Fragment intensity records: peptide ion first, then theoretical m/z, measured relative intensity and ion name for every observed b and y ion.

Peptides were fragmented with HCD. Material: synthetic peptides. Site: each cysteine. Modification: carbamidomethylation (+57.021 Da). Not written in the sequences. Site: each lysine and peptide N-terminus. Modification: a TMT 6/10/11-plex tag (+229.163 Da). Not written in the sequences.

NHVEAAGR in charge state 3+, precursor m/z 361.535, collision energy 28
175.119 / 110 y1
232.140 / 40 y2
241.140 / 370 b2++
290.674 / 150 b3++
301.666 / 20 y6++
303.178 / 100 y3
344.213 / 240 b1
355.195 / 160 b4++
370.196 / 20 y7++
374.215 / 490 y4
390.714 / 50 b5++
426.232 / 20 b6++
481.272 / 1000 b2
503.257 / 880 y5
602.326 / 120 y6

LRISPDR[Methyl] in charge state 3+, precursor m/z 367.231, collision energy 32
189.135 / 1000 y1
201.111 / 210 y3++
244.627 / 40 y4++
250.181 / 390 b2++
304.162 / 100 y2
343.254 / 200 b1
350.239 / 170 b4++
379.219 / 60 y6++
401.214 / 840 y3
456.279 / 470 b6++
488.246 / 570 y4
601.330 / 250 y5
757.432 / 40 y6

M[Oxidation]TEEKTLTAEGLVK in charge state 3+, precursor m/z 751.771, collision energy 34
376.276 / 1000 y1
377.206 / 100 b1
475.344 / 450 y2
547.302 / 50 b5++
588.428 / 130 y3
597.826 / 190 b6++
607.296 / 40 b3
645.450 / 700 y4
654.368 / 290 b7++
704.892 / 210 b8++
736.339 / 50 b4
740.410 / 150 b9++
759.487 / 250 y10++
774.492 / 350 y5
804.931 / 190 b10++
824.008 / 160 y11++
833.442 / 160 b11++
845.529 / 380 y6
888.530 / 530 y12++
889.984 / 110 b12++
939.053 / 260 y13++
946.577 / 370 y7
1059.661 / 120 y8
1160.709 / 70 y9

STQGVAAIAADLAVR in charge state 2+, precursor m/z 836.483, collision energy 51
175.119 / 1000 y1
274.187 / 110 y2
317.202 / 470 b1
345.224 / 110 y3
358.208 / 40 y7++
418.250 / 270 b2
458.309 / 710 y4
546.308 / 300 b3
573.336 / 40 y5
603.330 / 800 b4
644.373 / 20 y6
702.398 / 430 b5
715.410 / 30 y7
773.435 / 370 b6
828.494 / 10 y8
844.473 / 280 b7
957.557 / 30 b8
970.568 / 20 y10

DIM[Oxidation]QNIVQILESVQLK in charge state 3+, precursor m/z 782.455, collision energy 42
345.197 / 100 b1
376.276 / 1000 y1
458.281 / 180 b2
489.360 / 600 y2
605.317 / 470 b3
617.418 / 630 y3
716.487 / 190 y4
733.375 / 200 b4
803.519 / 380 y5
847.418 / 760 b5
932.561 / 280 y6
960.502 / 480 b6
1045.646 / 120 y7
1059.571 / 310 b7
1158.729 / 40 y8
1187.629 / 210 b8
1300.713 / 40 b9

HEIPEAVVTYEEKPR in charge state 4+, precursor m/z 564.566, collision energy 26
248.639 / 91 b2++
305.182 / 159 b3++
353.708 / 23 b4++
367.229 / 45 b1
418.229 / 91 b5++
453.748 / 182 b6++
496.272 / 477 b2
503.282 / 45 b7++
525.793 / 91 y6++
549.637 / 773 y12+++
576.317 / 295 y7++
609.356 / 1000 b3
625.851 / 432 y8++
675.385 / 227 y9++
710.904 / 409 y10++
775.425 / 182 y11++
823.951 / 341 y12++
835.451 / 23 b5
906.488 / 45 b6

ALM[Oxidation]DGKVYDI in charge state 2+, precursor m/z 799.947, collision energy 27
301.207 / 140 b1
414.291 / 100 b2
545.820 / 70 b6++
561.327 / 50 b3
595.354 / 180 b7++
676.354 / 330 b4
676.886 / 160 b8++
734.400 / 1000 b9++
923.540 / 370 y6
1038.567 / 40 y7
1185.602 / 20 y8
1298.686 / 30 y9

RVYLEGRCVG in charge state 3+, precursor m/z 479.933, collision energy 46
175.108 / 120 y2
193.639 / 990 b1++
243.174 / 100 b2++
324.705 / 340 b3++
335.138 / 150 y3
381.247 / 180 b4++
386.271 / 300 b1
445.768 / 560 b5++
474.279 / 410 b6++
491.239 / 80 y4
548.261 / 1000 y5
552.330 / 120 b7++
648.403 / 180 b3
677.304 / 880 y6
761.487 / 110 b4
790.388 / 470 y7
890.530 / 120 b5
947.551 / 390 b6
953.451 / 260 y8

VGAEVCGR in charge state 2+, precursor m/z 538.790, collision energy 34
175.119 / 330 y1
232.140 / 150 y2
329.239 / 610 b1
386.260 / 120 b2
392.171 / 80 y3
457.297 / 190 b3
491.239 / 540 y4
586.340 / 1000 b4
620.282 / 80 y5
685.408 / 590 b5
691.319 / 90 y6
748.341 / 800 y7
845.439 / 240 b6
902.460 / 180 b7

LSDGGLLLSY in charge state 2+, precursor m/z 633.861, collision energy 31
182.081 / 150 y1
269.113 / 240 y2
343.254 / 20 b1
382.197 / 20 y3
430.286 / 10 b2
545.313 / 80 b3
602.335 / 20 b4
659.356 / 250 b5
772.440 / 1000 b6
885.524 / 1000 b7
998.608 / 240 b8
1085.640 / 30 b9

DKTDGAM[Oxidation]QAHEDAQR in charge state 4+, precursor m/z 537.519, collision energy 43
175.119 / 310 y1
303.178 / 30 y2
345.197 / 90 b1
351.731 / 40 b2++
374.215 / 480 y3
378.175 / 330 y6++
402.255 / 30 b3++
413.694 / 50 y7++
459.768 / 510 b4++
477.723 / 10 y8++
488.279 / 450 b5++
489.242 / 320 y4
523.798 / 1000 b6++
591.954 / 30 b12+++
597.315 / 190 b7++
618.284 / 620 y5
661.345 / 80 b8++
696.863 / 30 b9++
755.343 / 340 y6
826.380 / 130 y7
954.439 / 30 y8
1046.588 / 20 b6